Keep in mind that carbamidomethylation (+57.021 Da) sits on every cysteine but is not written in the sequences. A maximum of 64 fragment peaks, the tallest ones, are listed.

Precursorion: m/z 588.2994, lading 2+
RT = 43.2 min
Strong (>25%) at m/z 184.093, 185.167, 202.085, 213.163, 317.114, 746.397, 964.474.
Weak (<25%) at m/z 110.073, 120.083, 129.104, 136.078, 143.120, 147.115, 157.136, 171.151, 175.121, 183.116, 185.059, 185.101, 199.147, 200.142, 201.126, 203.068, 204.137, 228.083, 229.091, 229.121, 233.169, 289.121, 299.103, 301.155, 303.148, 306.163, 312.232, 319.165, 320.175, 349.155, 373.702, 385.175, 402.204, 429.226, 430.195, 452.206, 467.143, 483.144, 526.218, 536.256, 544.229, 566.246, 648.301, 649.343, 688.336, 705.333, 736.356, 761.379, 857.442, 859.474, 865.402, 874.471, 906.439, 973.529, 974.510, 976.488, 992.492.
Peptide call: DSNIPITEMR
Estimated probability: 99%
Chemical formula: C48H82N14O18S | Calculated monoisotopic mass: 1174.5652 Da | Explained intensity: 30% | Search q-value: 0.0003 | From protein: Glycerol kinase (glpK, A0AAW8RBP6) | Protein's organism: Carnobacterium divergens | Precursor neutral mass: 1174.584 Da | Residues the ladder does not order: D1-S2, T7-E8
Annotated peaks: 175.12 [y1], 306.16 [y2], 536.26 [y4], 649.34 [y5], 746.40 [y6], 373.70 [y6 2+], 859.47 [y7], 973.53 [y8], 203.07 [b2], 317.11 [b3], 430.20 [b4], 185.06 [b2-H2O], 299.10 [b3-H2O], 289.12 [a3], 402.20 [a4]

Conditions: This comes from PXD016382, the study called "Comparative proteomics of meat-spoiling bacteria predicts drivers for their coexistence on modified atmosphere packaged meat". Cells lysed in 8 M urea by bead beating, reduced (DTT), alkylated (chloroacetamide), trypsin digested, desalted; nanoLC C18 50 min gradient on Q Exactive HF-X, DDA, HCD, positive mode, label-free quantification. Recorded for this sample: material: bacterial cells; medium: meat simulation medium; time: exponential growth phase. Digested with trypsin. Measured on Q Exactive HF-X (HCD).